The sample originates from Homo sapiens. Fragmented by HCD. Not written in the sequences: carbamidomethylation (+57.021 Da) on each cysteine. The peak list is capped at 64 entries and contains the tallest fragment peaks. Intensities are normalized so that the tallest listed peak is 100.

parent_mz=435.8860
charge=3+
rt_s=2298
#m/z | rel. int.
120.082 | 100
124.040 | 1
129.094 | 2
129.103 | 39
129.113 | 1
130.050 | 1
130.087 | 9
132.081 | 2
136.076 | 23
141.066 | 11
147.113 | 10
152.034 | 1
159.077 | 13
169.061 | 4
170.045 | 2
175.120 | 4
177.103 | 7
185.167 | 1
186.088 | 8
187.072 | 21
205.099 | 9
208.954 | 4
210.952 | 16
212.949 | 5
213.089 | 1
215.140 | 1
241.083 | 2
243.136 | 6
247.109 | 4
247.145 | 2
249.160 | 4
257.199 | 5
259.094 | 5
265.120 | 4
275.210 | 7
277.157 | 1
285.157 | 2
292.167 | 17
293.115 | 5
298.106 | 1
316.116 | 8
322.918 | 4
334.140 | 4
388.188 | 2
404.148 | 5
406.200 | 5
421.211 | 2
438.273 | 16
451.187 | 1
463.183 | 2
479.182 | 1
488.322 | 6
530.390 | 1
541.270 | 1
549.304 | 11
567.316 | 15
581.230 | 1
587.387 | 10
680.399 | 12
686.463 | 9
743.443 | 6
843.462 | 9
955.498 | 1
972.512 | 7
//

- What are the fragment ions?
  y1+ +K = 147.113, y2+ +K = 275.210, y3+ +Y = 438.273, y4+ +E = 567.316, y5+ +L = 680.399, y6+ +Y = 843.462, y7+ +E = 972.512, b2+ +FG = 205.099, b3+ +E = 334.140, b4+ +E = 463.183, y1-H2O+ = 129.103, y1-NH3+ = 130.087, y2-H2O+ = 257.199, y4-H2O+ = 549.304, a2+ = 177.103, internal GE-CO = 159.077, internal GE-H2O = 169.061, internal GE = 187.072, internal LE-CO = 215.140, internal EE-H2O = 241.083, internal LE = 243.136, internal YL-CO = 249.160, internal EE = 259.094, internal EY-CO = 265.120, internal YL = 277.157, internal YK = 292.167, internal EY = 293.115, internal GEE-H2O = 298.106, internal GEE = 316.116, internal EYL-H2O = 388.188, internal EYL = 406.200, internal EYK = 421.211, internal GEEY = 479.182, immonium F = 120.082, immonium Y = 136.076

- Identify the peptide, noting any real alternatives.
  FGEEYLEYKK
Reliability: high, 99%

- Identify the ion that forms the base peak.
  At m/z 120.082 the ion is immonium F, which denotes the immonium ion of phenylalanine.